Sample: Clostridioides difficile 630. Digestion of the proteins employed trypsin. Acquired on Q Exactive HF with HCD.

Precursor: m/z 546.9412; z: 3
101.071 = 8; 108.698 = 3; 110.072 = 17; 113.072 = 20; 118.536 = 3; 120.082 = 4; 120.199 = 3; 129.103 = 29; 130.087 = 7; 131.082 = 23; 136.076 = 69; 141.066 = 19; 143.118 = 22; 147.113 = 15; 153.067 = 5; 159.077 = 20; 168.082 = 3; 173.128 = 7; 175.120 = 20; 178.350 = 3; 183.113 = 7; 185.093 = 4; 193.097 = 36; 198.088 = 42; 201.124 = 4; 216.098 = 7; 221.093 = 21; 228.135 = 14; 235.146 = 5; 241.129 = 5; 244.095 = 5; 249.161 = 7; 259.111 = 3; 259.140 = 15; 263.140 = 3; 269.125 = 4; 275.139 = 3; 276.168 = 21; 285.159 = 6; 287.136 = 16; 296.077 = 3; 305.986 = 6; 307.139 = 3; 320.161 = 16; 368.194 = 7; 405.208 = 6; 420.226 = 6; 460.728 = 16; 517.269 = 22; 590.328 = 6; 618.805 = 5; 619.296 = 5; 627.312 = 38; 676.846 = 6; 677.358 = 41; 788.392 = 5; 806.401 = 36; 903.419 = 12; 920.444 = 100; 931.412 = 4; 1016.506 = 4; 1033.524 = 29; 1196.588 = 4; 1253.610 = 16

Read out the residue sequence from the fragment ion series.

The neutral mass calculated from the precursor m/z 546.9412 and charge 3+ is 1637.802 Da.

y series, reading in from the C-terminus, initial value water plus a proton (19.018):
y1 175.120: +156.102 = R
y2 276.168: +101.048 = T
y3 405.208: +129.040 = E
y4 590.328: +185.120 = K(+57.02)
y5 677.358: +87.030 = S
y6 806.401: +129.043 = E
y7 920.444: +114.043 = N
y8 1033.524: +113.080 = L/I
y9 1196.588: +163.064 = Y
y10 1253.610: +57.022 = G
Difference between MH+ and the last y ion: 385.20 = an unassigned stretch

The b series is read from the N-terminus and starts from a proton (1.007):
b2 159.077: +158.070 = possibly A + S, or G + T
b3 216.098: +57.021 = G
b4 287.136: +71.038 = A

Across the two ladders, b 287.136 to the complement of y 1253.610: 99.07 = V

These singly charged ions give only part of the sequence: <158.070>GAVGYLNESK[+57.0215]ETR. Leu and Ile weigh the same, so both are written L.

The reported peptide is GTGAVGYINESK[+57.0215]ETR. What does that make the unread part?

158.070: GT, 158.069 by calculation
Its calculated mass is 1637.801 Da, and the precursor gives 1637.802.

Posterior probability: 0.90
Peak assignments:
* 920.44 = y7
* 136.08 = immonium Y
* 198.09 = b3-H2O
* 677.36 = y5
* 627.31 = y10^2+
* 193.10 = GY-CO internal
* 806.40 = y6
* 1033.52 = y8
* 131.08 = a2
* 517.27 = y8^2+
* 276.17 = y2
* 221.09 = GY internal
* 175.12 = y1
* 159.08 = b2
* 141.07 = b2-H2O
* 460.73 = y7^2+
* 287.14 = b4
* 320.16 = VGY internal
* 1253.61 = y10
* 259.14 = y2-NH3
* 228.14 = IN internal
* 903.42 = y7-NH3
* 216.10 = b3
* 368.19 = b5-H2O
* 590.33 = y4
* 676.85 = y11^2+
* 405.21 = y3
* 285.16 = GAVG internal
* 788.39 = y6-H2O
* 244.10 = NE internal
* 618.81 = y10-NH3^2+
* 269.13 = b4-H2O
* 1196.59 = y9
* 1016.51 = y8-NH3